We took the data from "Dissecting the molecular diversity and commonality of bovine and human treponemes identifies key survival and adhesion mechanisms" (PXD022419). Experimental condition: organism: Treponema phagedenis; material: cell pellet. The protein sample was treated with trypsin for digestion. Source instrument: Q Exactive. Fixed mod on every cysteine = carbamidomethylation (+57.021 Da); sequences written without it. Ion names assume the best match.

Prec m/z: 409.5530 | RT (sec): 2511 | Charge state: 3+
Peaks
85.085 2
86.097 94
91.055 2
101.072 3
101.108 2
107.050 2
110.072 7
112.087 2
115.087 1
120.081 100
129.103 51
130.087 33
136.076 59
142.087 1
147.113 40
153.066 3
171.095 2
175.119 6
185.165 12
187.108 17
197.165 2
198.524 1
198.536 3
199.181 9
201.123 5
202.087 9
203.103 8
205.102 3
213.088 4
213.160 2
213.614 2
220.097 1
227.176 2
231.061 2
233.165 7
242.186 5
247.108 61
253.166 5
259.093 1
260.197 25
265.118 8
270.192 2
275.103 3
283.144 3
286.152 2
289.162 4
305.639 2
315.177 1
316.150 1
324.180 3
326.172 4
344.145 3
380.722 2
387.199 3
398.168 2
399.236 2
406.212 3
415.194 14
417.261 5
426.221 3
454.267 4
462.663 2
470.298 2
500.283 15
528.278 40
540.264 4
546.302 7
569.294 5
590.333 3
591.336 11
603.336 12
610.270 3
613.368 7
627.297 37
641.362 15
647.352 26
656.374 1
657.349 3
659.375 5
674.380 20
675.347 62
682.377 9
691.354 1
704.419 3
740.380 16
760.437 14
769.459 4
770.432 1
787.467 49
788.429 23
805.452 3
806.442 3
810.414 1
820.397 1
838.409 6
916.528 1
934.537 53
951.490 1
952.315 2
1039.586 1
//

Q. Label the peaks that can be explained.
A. y(1) +K 147.113; y(2) +L 260.197; y(5) +REE 674.380; y(6) +L 787.467; y(7) +F 934.537; b(6) 838.409; y(1)-H2O 129.103; y(1)-NH3 130.087; y(2)-H2O 242.186; y(5)-H2O 656.374; y(6)-H2O 769.459; y(7)-H2O 916.528; b(2)-H2O 275.103; b(5)-H2O 691.354; b(6)-H2O 820.397; a(2) 265.118; a(6) 810.414; internal EE 259.093; internal LR 270.192; internal RE 286.152; internal LRE 399.236; internal REE 415.194; internal FLR 417.261; internal LREE 528.278; internal FLRE 546.302; immonium L/I 86.097; immonium K 101.108; immonium R-NH3 112.087; immonium F 120.081; immonium Y 136.076

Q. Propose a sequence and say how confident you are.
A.
1. EYFLREELK - near certain
Probably mixed in: DLKPDIIVISNHGGR, 4+, precursor 409.23. Ions: y(1) 175.119; y(3) 289.162; y(4) 426.221; b(4) 454.267; y(5) 540.264; b(5) 569.294; y(6) 627.297; b(6) 682.377; y(7) 740.380